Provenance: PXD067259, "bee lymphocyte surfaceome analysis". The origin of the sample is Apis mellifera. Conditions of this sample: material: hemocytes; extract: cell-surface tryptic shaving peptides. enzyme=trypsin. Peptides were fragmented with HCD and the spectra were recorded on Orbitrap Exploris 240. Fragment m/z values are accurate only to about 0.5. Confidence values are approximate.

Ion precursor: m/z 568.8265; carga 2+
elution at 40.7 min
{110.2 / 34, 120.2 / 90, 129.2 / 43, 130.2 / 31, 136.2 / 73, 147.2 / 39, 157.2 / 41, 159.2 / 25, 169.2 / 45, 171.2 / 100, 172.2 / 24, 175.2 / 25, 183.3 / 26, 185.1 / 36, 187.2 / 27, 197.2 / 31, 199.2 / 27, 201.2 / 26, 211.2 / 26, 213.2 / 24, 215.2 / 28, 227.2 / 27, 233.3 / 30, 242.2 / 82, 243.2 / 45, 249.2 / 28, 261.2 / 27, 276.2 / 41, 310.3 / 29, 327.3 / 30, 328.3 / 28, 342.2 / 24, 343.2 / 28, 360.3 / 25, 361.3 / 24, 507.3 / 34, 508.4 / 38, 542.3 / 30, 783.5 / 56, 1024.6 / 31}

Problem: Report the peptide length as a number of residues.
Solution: Its length is 10 residues.

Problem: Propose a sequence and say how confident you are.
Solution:
- IGAIFQFNVK - confident, 99%

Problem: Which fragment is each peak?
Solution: 120.2 imm(F), 129.2 y1-H2O, 147.2 y1, 171.2 b2, 242.2 b3, 327.3 a4, 342.2 y3-H2O, 343.2 y3-NH3, 360.3 y3, 507.3 y4

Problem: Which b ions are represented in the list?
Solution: b2 and b3.

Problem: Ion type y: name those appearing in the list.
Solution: y1, y3 and y4.

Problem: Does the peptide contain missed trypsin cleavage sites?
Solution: None.

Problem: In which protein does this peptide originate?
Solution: Hydroxysteroid dehydrogenase-like protein 2 (552717, A0A7M7RBB3), residues 324 to 333 (not unique: other genes encoding it, 1).